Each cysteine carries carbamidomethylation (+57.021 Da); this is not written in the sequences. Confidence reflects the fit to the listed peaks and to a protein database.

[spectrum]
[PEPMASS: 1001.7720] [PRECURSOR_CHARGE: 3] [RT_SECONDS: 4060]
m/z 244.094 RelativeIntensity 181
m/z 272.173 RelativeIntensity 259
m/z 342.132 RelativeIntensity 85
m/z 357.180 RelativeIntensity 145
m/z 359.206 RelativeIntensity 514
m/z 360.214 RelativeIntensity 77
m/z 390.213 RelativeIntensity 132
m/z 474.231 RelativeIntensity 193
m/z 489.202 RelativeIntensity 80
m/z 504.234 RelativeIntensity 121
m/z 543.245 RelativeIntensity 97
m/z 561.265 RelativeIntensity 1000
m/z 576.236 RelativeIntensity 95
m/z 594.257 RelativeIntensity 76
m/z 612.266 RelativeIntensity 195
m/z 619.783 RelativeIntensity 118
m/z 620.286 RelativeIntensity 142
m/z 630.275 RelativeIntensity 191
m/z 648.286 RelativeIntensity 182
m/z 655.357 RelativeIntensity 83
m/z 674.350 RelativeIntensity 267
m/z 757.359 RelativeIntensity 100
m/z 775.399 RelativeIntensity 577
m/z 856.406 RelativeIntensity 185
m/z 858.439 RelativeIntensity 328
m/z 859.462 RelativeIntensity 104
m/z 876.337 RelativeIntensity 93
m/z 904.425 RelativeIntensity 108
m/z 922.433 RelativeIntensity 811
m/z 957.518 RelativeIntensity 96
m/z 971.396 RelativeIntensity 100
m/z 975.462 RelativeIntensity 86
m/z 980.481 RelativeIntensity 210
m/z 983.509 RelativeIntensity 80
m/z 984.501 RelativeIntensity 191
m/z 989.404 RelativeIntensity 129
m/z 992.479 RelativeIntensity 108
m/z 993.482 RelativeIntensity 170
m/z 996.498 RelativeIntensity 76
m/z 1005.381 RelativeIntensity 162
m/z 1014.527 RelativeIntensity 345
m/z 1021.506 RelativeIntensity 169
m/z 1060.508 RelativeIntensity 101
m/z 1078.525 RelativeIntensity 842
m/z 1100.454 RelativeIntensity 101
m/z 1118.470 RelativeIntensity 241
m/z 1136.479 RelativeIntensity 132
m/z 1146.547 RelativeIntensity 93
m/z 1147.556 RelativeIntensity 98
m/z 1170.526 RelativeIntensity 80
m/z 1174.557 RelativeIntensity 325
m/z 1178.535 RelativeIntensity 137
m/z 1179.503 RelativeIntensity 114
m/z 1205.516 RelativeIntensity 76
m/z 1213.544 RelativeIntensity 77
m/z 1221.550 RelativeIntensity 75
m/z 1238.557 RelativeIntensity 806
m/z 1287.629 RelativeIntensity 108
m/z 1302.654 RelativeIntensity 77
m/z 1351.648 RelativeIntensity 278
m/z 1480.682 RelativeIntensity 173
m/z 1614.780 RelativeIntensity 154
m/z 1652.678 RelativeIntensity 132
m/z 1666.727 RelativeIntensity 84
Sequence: SSSLEGSPDEFSNGEELCGVM[Oxidation]TISDSPR
Estimated confidence: 0.99
Next best: none in contention
Modified residues: oxidation on M21
Chemical formula: C121H191N33O52S2
Monoisotopic mass: 3002.2757 Da
Error: +6.1 ppm
Measured neutral mass: 3002.294 Da
Explained peaks:
b3-H2O	244.09
y2	272.17
int PDE	342.13
b4-H2O	357.18
y3	359.21
y4	474.23
int PDEF	489.20
b5	504.23
b6-H2O	543.25
y5	561.27
int PDEFS	576.24
y11++	619.78
y11++ 13C	620.29
b7-H2O	630.28
b7	648.29
y6	674.35
y7	775.40
y8-CH4SO	858.44
y8-H2O	904.43
y8	922.43
b10-H2O	971.40
b10	989.40
y10-CH4SO	1014.53
y9	1021.51
y10-H2O	1060.51
y10	1078.53
b11-H2O	1118.47
b11	1136.48
y11-CH4SO	1174.56
y11	1238.56
y12	1351.65
y13	1480.68
b16	1652.68

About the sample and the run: The sample was obtained from Homo sapiens. Sample details: strain: HEK293T; material: cells; genotype: overexpression of Flag-tagged human RIPK1; treatment: anti-Flag pull-down of Flag-RIPK1; extract: anti-Flag immunoprecipitate, in-gel tryptic digest. Protein cleavage by trypsin. Instrument used: Orbitrap Fusion. Fragmentation used: HCD.